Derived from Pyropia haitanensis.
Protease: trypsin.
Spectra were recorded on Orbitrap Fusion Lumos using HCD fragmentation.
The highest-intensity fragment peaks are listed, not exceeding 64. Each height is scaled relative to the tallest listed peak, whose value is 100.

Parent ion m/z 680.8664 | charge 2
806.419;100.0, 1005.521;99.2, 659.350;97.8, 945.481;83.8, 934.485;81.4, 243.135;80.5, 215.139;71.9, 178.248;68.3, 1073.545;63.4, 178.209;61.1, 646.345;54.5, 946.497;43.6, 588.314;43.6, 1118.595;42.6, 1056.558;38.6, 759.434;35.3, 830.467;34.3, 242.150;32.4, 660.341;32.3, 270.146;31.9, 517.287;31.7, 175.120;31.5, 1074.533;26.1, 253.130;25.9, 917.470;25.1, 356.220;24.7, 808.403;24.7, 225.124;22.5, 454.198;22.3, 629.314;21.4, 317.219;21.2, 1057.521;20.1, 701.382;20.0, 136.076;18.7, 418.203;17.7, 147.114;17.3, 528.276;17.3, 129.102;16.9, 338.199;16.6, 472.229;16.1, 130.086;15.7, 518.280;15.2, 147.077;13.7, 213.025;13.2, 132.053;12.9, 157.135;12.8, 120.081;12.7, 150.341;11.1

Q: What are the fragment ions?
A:
mz,ion
175.12,y1
418.20,y3
588.31,y5
659.35,y6
806.42,y7
934.49,y8
1005.52,y9
1118.60,y10
243.14,b2
356.22,b3
225.12,b2-H2O
215.14,a2
242.15,internal AAV
120.08,imm F

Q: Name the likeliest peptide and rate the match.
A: {"ELLAQFAAVNER": "99%"}

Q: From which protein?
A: Uncharacterized protein (I4F81_003892, A0ACC3BTR8, Pyropia yezoensis), residues 166 to 177.

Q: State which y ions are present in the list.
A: y1, y3, y5, y6, y7, y8, y9 and y10.

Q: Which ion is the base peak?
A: What appears at m/z 806.419 is y7, namely the last 7 residues (FAAVNER), charge 1+.